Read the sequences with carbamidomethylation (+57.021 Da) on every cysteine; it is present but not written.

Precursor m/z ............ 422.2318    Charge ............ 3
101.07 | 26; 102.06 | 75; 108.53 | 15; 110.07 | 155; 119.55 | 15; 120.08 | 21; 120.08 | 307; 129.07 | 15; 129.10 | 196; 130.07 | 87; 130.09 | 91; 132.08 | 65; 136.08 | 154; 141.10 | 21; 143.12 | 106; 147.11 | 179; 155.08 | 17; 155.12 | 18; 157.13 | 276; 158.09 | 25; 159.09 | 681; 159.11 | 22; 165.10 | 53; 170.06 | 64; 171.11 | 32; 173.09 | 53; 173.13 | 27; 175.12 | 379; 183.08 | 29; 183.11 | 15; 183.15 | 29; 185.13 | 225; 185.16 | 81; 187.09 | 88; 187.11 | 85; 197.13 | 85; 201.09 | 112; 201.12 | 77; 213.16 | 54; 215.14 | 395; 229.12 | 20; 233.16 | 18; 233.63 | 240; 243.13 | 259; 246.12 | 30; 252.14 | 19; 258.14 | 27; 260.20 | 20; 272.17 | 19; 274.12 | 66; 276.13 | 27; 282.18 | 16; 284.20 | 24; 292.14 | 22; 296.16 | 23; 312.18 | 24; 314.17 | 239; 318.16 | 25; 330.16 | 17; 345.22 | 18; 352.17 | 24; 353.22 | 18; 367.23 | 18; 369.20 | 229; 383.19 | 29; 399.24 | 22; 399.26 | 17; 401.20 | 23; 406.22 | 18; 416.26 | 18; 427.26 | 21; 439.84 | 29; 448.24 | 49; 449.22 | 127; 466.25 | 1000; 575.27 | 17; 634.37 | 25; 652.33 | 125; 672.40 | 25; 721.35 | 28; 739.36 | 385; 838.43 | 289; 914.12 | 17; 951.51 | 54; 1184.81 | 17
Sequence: LEAIVSWPGHR
Reliability: confident, 99%
Mods: none
Chemical formula: C58H89N17O15
Theoretical neutral mass: 1263.6724 Da
Precursor mass error: +0.9 ppm
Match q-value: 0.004
Observed mass: 1263.674 Da
Annotation: 102.06 immonium E, 110.07 immonium H, 155.08 internal PG, 157.13 internal AI-CO, 158.09 y1-NH3, 159.09 immonium W, 159.11 internal VS-CO, 173.09 internal EA-CO, 175.12 y1, 183.08 internal EA-H2O, 185.13 internal AI, 185.16 internal IV-CO, 187.11 internal VS, 201.09 internal EA, 213.16 internal IV, 215.14 a2, 233.63 y4 2+, 243.13 b2, 246.12 internal SW-CO, 274.12 internal SW, 284.20 internal AIV, 292.14 internal PGH, 296.16 b3-H2O, 312.18 y2, 314.17 b3, 318.16 y5-NH3 2+, 352.17 y3-NH3, 369.20 y3, 399.26 a4, 427.26 b4, 448.24 y4-H2O, 449.22 y4-NH3, 466.25 y4, 652.33 y5, 721.35 y6-H2O, 739.36 y6, 838.43 y7, 951.51 y8

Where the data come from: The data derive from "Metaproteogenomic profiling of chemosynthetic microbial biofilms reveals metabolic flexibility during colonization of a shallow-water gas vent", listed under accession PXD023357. Peptides were generated by digestion with trypsin.